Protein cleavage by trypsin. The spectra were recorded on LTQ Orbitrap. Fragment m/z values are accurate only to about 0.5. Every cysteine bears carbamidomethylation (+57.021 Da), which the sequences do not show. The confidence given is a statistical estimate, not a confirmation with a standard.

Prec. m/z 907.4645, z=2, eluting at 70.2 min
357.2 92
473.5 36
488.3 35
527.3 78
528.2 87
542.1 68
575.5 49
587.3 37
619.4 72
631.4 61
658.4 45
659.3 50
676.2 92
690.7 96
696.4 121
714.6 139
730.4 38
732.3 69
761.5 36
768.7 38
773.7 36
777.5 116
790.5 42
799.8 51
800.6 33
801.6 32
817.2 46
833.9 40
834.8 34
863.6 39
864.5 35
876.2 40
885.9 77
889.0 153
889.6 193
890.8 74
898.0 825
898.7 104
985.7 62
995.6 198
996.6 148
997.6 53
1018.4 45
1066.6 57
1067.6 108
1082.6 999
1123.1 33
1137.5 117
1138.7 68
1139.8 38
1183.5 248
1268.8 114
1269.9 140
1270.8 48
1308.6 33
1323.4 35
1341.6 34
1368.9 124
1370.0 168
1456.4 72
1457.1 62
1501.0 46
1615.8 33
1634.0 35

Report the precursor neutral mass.
Take the m/z, subtract 1.00728, multiply what remains by 2, and you get 1812.914 Da.

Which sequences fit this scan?
VTIMWTPPDSVVSGYR(+6)
Confidence in the match: 99%
Also possible: n/a

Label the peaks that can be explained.
y4 at 488.3 | y5 +V at 587.3 | y9 at 985.7 | y10 +P at 1082.6 | y11 +T at 1183.5 | y12 +W at 1370.0 | b5 at 631.4 | b6 +T at 732.3 | b6-H2O at 714.6 | b12-H2O at 1308.6 | b15-H2O at 1615.8 | parent-H2O++ at 898.0

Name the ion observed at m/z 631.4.
What appears at m/z 631.4 is b5, namely the first 5 residues (VTIMW), charge 1+.